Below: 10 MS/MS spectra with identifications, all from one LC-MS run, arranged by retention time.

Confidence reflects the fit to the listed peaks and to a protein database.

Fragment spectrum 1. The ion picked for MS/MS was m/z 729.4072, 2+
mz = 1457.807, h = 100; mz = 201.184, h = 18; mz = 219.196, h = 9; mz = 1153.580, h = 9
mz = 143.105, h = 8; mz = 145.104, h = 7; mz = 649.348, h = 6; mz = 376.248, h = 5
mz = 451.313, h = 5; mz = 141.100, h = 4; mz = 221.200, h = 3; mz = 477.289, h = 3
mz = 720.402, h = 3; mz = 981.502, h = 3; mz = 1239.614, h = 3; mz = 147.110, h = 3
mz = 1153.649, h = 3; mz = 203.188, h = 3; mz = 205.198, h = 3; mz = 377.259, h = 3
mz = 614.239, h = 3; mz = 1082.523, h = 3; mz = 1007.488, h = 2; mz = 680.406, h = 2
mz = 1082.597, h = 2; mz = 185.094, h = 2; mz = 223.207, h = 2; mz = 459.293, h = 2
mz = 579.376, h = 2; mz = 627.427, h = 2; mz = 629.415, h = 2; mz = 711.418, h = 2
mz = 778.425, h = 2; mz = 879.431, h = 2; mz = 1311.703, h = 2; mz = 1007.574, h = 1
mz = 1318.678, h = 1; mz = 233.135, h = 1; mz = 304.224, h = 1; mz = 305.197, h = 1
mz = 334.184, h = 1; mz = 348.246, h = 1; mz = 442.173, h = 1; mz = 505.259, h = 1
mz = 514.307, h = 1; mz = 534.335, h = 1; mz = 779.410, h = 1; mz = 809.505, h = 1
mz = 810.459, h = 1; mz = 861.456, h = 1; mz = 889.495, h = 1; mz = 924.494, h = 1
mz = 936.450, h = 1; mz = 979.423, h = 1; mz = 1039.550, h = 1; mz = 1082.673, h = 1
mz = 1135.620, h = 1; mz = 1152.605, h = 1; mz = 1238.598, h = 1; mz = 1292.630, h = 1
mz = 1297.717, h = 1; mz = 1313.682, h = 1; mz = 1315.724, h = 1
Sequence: [iTRAQ8plex]-ATGDETGAK[iTRAQ8plex]
Reliability: very likely
Mods: an iTRAQ 8-plex tag on the N-terminus and an iTRAQ 8-plex tag on K9 | Mass error: +1.1 ppm | Cleavages seen: 7 of 8 | From protein: Small ribosomal subunit protein eS1 (RPS3A, P61247) | Residues the ladder does not order: E5-T6
Fragment assignments: 348.246 = a1 | 376.248 = b1 | 451.313 = y1 | 459.293 = b2-H2O | 477.289 = b2 | 579.376 = y3 | 649.348 = b4 | 720.402 = prec-H2O 2+ | 879.431 = b6 | 924.494 = y6 | 936.450 = b7 | 981.502 = y7 | 1007.488 = b8

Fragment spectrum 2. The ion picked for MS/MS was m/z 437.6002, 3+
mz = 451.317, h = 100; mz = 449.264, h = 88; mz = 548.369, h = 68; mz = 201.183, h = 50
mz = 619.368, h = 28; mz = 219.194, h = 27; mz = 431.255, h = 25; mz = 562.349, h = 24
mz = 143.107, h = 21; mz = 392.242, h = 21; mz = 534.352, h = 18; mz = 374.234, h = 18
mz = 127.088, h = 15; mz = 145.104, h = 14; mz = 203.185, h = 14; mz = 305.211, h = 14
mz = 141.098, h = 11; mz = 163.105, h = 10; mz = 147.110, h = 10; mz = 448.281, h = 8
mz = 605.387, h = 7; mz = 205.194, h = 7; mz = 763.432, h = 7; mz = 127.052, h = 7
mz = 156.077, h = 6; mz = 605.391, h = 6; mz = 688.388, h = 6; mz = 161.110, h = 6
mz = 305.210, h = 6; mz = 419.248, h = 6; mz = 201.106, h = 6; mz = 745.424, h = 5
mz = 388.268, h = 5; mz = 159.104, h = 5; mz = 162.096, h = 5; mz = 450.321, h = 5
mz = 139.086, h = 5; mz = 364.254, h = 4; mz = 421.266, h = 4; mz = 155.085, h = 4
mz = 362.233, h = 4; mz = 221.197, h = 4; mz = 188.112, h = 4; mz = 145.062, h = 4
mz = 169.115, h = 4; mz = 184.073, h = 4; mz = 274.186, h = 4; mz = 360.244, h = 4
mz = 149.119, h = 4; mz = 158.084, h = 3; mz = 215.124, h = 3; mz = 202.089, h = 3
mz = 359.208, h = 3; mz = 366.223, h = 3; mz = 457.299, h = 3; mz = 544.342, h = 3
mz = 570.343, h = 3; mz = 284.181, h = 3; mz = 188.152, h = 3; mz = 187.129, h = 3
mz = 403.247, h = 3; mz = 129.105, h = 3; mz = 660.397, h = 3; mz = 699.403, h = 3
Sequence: [iTRAQ8plex]-SGLGSGPK[iTRAQ8plex]
Reliability: near certain
Mods: an iTRAQ 8-plex tag on the N-terminus and an iTRAQ 8-plex tag on K8 | Mass error: -2.1 ppm | Cleavages seen: 7 of 7 | From protein: Glutathione S-transferase 3, mitochondrial (MGST3, O14880) | Residues the ladder does not order: none
Fragment assignments: 145.062 = int GS | 305.211 = tag ion | 364.254 = a1 | 366.223 = y5-H2O 2+ | 392.242 = b1 | 421.266 = a2 | 431.255 = b2-H2O | 449.264 = b2 | 451.317 = y1 | 534.352 = a3 | 544.342 = b3-H2O | 548.369 = y2 | 562.349 = b3 | 605.391 = y3 | 619.368 = b4 | 688.388 = b5-H2O | 763.432 = b6

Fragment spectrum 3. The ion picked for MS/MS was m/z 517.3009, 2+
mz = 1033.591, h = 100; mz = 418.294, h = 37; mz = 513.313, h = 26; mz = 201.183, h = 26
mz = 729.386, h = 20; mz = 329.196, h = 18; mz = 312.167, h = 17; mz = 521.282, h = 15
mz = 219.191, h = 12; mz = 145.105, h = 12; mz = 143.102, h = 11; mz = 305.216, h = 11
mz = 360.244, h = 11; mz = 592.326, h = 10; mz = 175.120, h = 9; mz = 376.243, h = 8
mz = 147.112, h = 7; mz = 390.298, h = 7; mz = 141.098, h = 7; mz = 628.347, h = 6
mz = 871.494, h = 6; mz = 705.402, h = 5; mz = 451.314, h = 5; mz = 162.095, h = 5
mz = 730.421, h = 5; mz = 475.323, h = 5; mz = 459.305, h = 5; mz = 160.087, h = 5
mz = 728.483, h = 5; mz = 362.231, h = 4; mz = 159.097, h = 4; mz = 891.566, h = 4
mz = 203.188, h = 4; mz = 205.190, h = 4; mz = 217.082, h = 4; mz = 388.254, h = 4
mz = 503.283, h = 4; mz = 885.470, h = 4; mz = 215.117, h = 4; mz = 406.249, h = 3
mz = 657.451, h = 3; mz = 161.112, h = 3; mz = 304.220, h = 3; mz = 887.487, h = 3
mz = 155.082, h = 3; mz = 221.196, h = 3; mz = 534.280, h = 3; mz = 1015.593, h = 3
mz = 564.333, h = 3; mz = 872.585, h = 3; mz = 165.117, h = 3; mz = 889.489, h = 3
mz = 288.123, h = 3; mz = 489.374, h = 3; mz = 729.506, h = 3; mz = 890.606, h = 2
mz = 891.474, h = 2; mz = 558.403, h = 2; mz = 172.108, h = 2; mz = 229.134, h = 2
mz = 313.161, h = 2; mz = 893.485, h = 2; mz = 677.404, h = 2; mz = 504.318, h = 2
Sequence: [iTRAQ8plex]-TDAIPGR
Reliability: near certain
Mods: an iTRAQ 8-plex tag on the N-terminus | Mass error: +0.2 ppm | Cleavages seen: 5 of 6 | From protein: Cytochrome c oxidase subunit 2 (MT-CO2, P00403) | Residues the ladder does not order: P5-G6
Fragment assignments: 175.120 = y1 | 215.117 = y2-NH3 | 305.216 = tag ion | 312.167 = y3-NH3 | 329.196 = y3 | 503.283 = b2-H2O | 513.313 = y5 | 521.282 = b2 | 564.333 = a3 | 592.326 = b3 | 628.347 = y6 | 705.402 = b4 | 1033.591 = prec

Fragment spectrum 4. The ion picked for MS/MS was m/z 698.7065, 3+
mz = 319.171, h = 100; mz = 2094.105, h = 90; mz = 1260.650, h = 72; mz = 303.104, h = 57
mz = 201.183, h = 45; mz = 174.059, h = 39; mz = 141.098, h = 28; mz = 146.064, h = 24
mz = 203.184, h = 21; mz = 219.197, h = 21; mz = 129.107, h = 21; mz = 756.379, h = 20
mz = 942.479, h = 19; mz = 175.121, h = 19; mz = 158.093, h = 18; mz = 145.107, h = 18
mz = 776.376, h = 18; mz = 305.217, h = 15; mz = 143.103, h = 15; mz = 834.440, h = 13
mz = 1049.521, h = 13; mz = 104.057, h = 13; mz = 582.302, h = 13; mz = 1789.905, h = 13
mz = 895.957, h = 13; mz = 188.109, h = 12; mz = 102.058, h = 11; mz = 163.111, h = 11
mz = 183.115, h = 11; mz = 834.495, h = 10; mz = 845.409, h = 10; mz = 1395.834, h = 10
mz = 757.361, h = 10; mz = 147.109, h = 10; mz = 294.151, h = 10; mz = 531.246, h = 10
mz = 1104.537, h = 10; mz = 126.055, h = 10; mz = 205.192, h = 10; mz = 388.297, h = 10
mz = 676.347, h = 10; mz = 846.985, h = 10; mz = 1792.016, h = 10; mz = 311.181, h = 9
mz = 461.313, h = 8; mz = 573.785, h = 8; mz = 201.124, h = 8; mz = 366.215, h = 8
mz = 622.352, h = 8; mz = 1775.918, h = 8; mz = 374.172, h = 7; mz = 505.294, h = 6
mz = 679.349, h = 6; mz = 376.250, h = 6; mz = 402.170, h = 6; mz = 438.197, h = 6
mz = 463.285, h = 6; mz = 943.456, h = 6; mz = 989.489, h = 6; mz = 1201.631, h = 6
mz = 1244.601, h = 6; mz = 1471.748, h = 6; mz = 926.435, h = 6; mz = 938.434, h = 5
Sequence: [Acetyl]-MEVK[iTRAQ8plex]PPPGRPQPDSGR
Reliability: near certain
Mods: acetylation on the N-terminus and an iTRAQ 8-plex tag on K4 | Mass error: -0.9 ppm | Cleavages seen: 8 of 15 | From protein: Heterogeneous nuclear ribonucleoprotein A3 (HNRNPA3, P51991) | Residues the ladder does not order: P6-Q11, P12-D13, S14-G15
Fragment assignments: 146.064 = a1 | 158.093 = y1-NH3 | 174.059 = b1 | 175.121 = y1 | 303.104 = b2 | 319.171 = y3 | 374.172 = a3 | 402.170 = b3 | 438.197 = int PQPD | 505.294 = int PPPGR | 531.246 = y5 | 573.785 = y11-NH3 2+ | 582.302 = y11 2+ | 846.985 = y13 2+ | 1049.521 = y10-NH3 | 1260.650 = y12 | 1775.918 = b13 | 1792.016 = y14 | 2094.105 = prec

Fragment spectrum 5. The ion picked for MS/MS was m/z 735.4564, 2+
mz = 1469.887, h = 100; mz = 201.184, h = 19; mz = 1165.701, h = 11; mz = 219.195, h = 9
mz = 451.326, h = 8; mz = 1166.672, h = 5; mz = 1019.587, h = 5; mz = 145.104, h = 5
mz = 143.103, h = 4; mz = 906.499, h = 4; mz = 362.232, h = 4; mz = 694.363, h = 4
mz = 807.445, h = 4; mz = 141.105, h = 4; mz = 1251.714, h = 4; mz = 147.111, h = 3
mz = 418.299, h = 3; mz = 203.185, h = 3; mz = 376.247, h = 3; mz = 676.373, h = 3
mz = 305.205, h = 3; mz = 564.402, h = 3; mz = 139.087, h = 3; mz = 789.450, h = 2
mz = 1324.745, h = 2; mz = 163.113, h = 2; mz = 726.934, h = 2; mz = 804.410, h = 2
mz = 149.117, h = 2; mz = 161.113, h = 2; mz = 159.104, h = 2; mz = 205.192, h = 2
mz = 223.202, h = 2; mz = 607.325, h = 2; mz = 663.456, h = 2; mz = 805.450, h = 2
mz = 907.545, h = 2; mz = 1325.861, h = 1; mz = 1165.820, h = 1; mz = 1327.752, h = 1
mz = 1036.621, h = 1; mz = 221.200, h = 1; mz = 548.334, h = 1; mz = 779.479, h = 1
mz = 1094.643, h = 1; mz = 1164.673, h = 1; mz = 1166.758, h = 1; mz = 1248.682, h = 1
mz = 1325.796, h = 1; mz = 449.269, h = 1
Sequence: [iTRAQ8plex]-GSSASLVLK[iTRAQ8plex]
Reliability: very likely
Mods: an iTRAQ 8-plex tag on the N-terminus and an iTRAQ 8-plex tag on K9 | Mass error: -6.3 ppm | Cleavages seen: 7 of 8 | From protein: Solute carrier family 25 member 3 (SLC25A3, Q00325) | Residues the ladder does not order: S3-A4
Fragment assignments: 362.232 = b1 | 449.269 = b2 | 451.326 = y1 | 564.402 = y2 | 607.325 = b4 | 663.456 = y3 | 694.363 = b5 | 726.934 = prec-NH3 2+ | 789.450 = b6-H2O | 807.445 = b6 | 906.499 = b7 | 1019.587 = b8

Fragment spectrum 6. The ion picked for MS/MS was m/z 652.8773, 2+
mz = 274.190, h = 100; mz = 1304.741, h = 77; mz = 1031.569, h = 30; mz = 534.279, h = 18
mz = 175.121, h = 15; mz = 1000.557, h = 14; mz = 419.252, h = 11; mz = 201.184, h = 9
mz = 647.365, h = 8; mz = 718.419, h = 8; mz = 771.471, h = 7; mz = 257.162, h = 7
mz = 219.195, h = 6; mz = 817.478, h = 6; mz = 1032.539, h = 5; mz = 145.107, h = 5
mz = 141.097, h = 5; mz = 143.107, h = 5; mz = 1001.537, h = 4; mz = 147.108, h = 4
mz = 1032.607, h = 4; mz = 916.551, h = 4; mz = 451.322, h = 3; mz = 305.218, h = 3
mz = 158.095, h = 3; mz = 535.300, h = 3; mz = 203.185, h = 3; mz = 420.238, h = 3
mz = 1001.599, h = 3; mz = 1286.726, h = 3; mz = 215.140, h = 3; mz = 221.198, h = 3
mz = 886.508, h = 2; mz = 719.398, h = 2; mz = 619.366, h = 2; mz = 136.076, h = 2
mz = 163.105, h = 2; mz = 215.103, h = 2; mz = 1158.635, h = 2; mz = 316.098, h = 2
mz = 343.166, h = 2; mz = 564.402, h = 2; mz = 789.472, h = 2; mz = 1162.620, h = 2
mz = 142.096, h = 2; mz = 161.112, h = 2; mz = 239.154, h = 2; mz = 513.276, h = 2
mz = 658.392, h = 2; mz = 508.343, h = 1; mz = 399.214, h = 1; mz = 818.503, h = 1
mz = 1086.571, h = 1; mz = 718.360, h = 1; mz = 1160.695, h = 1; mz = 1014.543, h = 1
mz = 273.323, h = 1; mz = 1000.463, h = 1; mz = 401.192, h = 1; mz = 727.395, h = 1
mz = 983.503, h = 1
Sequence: [iTRAQ8plex]-NDLAVVDVR
Reliability: near certain
Mods: an iTRAQ 8-plex tag on the N-terminus | Mass error: -0.2 ppm | Cleavages seen: 8 of 8 | From protein: Nucleolin (NCL, P19338) | Residues the ladder does not order: none
Fragment assignments: 158.095 = y1-NH3 | 175.121 = y1 | 215.103 = int VD | 257.162 = y2-NH3 | 274.190 = y2 | 419.252 = b1 | 534.279 = b2 | 619.366 = a3 | 647.365 = b3 | 658.392 = y6 | 718.419 = b4 | 771.471 = y7 | 817.478 = b5 | 886.508 = y8 | 916.551 = b6 | 1014.543 = b7-NH3 | 1031.569 = b7

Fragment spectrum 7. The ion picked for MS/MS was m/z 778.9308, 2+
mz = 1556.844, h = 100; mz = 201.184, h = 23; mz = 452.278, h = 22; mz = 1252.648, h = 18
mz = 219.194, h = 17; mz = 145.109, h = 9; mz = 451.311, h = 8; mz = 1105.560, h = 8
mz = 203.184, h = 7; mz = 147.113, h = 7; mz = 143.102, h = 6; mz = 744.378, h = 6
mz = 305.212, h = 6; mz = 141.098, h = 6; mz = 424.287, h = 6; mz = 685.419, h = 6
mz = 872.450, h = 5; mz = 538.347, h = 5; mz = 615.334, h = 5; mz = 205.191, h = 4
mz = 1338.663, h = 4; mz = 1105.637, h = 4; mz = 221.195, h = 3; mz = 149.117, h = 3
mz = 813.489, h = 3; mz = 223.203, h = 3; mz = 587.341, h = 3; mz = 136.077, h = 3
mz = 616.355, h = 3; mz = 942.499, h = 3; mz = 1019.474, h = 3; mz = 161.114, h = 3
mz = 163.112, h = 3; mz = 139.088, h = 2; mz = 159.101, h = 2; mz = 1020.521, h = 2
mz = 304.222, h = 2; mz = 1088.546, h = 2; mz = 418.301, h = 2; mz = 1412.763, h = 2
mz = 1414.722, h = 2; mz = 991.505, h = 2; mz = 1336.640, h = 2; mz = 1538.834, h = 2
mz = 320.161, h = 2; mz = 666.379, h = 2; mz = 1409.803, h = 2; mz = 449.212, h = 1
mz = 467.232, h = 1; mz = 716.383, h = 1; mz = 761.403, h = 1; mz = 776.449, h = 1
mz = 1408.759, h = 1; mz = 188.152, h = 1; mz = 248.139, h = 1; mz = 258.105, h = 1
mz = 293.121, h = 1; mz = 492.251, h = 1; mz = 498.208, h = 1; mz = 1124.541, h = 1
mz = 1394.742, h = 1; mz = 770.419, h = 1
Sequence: [iTRAQ8plex]-FYEQFSK[iTRAQ8plex]
Reliability: near certain
Mods: an iTRAQ 8-plex tag on the N-terminus and an iTRAQ 8-plex tag on K7 | Mass error: -1.6 ppm | Cleavages seen: 6 of 6 | From protein: Heat shock protein HSP 90-alpha (HSP90AA1, P07900) | Residues the ladder does not order: none
Fragment assignments: 136.077 = immonium Y | 305.212 = tag ion | 424.287 = a1 | 451.311 = y1 | 452.278 = b1 | 538.347 = y2 | 587.341 = a2 | 615.334 = b2 | 685.419 = y3 | 716.383 = a3 | 744.378 = b3 | 770.419 = prec-NH3 2+ | 813.489 = y4 | 872.450 = b4 | 942.499 = y5 | 1088.546 = b6-H2O | 1105.560 = y6 | 1556.844 = prec

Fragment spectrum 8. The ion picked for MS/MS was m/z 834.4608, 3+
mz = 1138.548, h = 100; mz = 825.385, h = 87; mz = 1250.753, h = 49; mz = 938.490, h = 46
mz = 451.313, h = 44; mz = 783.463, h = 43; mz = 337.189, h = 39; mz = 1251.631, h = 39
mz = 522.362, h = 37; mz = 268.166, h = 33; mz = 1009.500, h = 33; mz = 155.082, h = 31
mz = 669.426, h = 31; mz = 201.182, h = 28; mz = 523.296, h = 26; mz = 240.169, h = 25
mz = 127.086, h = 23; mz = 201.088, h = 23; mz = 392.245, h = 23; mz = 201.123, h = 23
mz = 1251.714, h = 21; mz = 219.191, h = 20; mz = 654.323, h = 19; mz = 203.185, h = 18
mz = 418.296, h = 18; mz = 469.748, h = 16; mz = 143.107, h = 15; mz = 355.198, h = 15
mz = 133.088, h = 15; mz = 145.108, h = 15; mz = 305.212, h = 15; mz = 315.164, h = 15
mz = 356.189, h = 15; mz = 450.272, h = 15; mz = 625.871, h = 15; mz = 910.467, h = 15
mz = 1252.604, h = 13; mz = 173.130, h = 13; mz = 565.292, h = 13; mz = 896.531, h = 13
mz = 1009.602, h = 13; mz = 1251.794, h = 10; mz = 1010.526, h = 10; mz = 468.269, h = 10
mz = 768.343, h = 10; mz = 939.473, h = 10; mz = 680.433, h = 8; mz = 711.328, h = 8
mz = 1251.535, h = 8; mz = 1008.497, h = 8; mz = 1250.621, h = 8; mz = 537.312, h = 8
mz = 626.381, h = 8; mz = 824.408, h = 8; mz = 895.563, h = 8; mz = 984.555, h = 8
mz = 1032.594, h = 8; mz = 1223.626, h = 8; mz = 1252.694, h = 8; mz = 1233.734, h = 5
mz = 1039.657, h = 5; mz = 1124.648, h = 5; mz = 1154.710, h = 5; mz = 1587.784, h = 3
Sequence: [iTRAQ8plex]-SMMGGGLAEIPGLSINFAK[iTRAQ8plex]
Reliability: near certain
Mods: an iTRAQ 8-plex tag on the N-terminus and an iTRAQ 8-plex tag on K19 | Mass error: -1.5 ppm | Cleavages seen: 11 of 18 | From protein: Peroxisomal multifunctional enzyme type 2 (HSD17B4, P51659) | Residues the ladder does not order: P11-I15
Fragment assignments: 127.086 = int PG-CO | 155.082 = int PG | 201.088 = int AE | 201.123 = int LS | 268.166 = int IPG | 305.212 = tag ion | 315.164 = int SIN | 355.198 = int PGLS | 392.245 = b1 | 451.313 = y1 | 522.362 = y2 | 625.871 = y9 2+ | 654.323 = b3 | 669.426 = y3 | 783.463 = y4 | 825.385 = b6 | 938.490 = b7 | 1009.500 = b8 | 1138.548 = b9 | 1233.734 = y9-NH3 | 1250.753 = y9 | 1251.631 = b10

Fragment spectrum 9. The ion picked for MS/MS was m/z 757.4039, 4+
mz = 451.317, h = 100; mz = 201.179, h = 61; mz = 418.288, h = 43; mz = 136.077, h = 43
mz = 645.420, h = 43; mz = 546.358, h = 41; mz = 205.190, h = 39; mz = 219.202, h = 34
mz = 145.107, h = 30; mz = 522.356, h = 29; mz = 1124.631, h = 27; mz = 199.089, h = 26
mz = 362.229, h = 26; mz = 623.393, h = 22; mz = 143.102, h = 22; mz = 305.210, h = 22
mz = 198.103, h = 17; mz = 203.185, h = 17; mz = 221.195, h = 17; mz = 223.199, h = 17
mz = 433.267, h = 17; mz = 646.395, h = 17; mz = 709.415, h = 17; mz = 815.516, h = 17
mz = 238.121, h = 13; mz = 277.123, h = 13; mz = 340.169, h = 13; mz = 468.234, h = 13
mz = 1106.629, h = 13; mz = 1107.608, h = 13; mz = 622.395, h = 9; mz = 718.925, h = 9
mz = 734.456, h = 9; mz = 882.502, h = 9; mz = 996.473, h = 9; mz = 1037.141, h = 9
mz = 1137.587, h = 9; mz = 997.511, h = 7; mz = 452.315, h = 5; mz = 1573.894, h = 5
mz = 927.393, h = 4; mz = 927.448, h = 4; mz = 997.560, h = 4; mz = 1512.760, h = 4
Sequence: [iTRAQ8plex]-GALVLGYEGWLAGYQMNFETAK[iTRAQ8plex]
Reliability: very likely
Mods: an iTRAQ 8-plex tag on the N-terminus and an iTRAQ 8-plex tag on K22 | Mass error: +1.1 ppm | Cleavages seen: 9 of 21 | From protein: Non-selective voltage-gated ion channel VDAC1 (VDAC1, P21796) | Residues the ladder does not order: L5-G6, Y7-E8, G9-E19
Fragment assignments: 136.077 = immonium Y | 305.210 = tag ion | 362.229 = b1 | 433.267 = b2 | 451.317 = y1 | 522.356 = y2 | 546.358 = b3 | 623.393 = y3 | 645.420 = b4 | 815.516 = b6 | 882.502 = y5-NH3 | 1107.608 = b8 | 1573.894 = b13-H2O

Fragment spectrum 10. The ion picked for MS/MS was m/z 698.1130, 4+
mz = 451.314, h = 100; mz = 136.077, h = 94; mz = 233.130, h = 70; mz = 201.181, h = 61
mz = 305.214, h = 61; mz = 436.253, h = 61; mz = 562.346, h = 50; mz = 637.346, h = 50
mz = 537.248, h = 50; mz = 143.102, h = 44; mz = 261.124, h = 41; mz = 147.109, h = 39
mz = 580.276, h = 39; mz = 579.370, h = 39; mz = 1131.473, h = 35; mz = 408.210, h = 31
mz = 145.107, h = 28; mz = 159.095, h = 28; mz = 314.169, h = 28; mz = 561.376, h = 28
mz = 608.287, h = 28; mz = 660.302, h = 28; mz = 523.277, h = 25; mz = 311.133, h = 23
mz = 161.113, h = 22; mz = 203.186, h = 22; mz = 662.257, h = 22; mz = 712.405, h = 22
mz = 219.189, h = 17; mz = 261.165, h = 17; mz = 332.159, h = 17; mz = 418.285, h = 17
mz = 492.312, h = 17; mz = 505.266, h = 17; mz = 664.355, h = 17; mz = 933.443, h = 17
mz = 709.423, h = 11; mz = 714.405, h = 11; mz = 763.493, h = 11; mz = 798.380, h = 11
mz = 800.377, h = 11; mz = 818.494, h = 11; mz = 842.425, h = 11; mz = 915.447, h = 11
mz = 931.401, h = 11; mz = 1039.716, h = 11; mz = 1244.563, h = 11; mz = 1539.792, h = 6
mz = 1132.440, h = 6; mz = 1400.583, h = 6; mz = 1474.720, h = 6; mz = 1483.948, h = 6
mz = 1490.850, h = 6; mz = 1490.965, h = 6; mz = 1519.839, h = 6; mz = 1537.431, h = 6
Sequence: [iTRAQ8plex]-MSNYDTDLFVPYFEAIQK[iTRAQ8plex]
Reliability: very likely
Mods: an iTRAQ 8-plex tag on the N-terminus and an iTRAQ 8-plex tag on K18 | Mass error: -0.5 ppm | Cleavages seen: 8 of 17 | From protein: Alanine--tRNA ligase, cytoplasmic (AARS1, P49588) | Residues the ladder does not order: N3-Y4, D5-D7, F9-E14, A15-I16
Fragment assignments: 136.077 = immonium Y | 314.169 = int EAI | 436.253 = b1 | 451.314 = y1 | 505.266 = b2-H2O | 523.277 = b2 | 562.346 = y2-NH3 | 579.370 = y2 | 763.493 = y4 | 800.377 = b4 | 1131.473 = b7 | 1244.563 = b8

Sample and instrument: Organism: Homo sapiens. Sample details: strain: Calu-3; material: cells. The sample was digested using trypsin. Instrument = TripleTOF 5600.